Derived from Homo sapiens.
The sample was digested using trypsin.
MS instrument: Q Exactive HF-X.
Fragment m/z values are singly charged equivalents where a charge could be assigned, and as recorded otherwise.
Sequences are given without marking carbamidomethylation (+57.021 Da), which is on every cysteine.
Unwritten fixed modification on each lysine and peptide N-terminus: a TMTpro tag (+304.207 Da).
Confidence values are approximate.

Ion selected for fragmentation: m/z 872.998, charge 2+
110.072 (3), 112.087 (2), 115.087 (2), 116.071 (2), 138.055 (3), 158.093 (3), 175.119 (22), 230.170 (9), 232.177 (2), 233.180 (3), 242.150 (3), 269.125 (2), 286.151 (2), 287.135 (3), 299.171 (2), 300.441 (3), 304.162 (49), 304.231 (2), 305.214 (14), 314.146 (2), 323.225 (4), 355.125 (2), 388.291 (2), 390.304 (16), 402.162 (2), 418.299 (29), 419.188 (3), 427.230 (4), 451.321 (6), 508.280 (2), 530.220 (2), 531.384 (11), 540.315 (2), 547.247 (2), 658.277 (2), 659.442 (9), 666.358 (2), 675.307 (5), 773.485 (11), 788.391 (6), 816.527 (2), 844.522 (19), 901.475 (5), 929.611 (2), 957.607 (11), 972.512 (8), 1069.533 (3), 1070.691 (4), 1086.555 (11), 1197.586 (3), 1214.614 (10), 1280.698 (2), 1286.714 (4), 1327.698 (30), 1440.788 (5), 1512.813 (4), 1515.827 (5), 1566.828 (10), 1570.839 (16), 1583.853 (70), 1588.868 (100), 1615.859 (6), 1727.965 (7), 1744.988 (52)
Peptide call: ILQNAIIQQDER (confidence 99%)
Molecular formula: C69[13C]7H130N20[15N]2O24
Theoretical neutral mass: 1743.9804 Da
Matched intensity: 56%
Bonds covered: 11 of 11
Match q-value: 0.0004
Taxon: Homo sapiens
Neutral mass: 1743.981 Da
Peak identities: imm R-NH3 at 112.087, y1-NH3 at 158.093, y1 at 175.119, LQ internal at 242.150, y2-H2O at 286.151, y2-NH3 at 287.135, NAI internal at 299.171, y2 at 304.162, tag ion at 305.214, QNA internal at 314.146, a1 at 390.304, y3-NH3 at 402.162, b1 at 418.299, y3 at 419.188, LQNA internal at 427.230, y4-NH3 at 530.220, b2 at 531.384, y4 at 547.247, y5-NH3 at 658.277, b3 at 659.442, y5 at 675.307, b4 at 773.485, y6 at 788.391, a5 at 816.527, b5 at 844.522, y7 at 901.475, a6 at 929.611, b6 at 957.607, y8 at 972.512, y9-NH3 at 1069.533, b7 at 1070.691, y9 at 1086.555, y10-NH3 at 1197.586, y10 at 1214.614, y11 at 1327.698, parent at 1744.988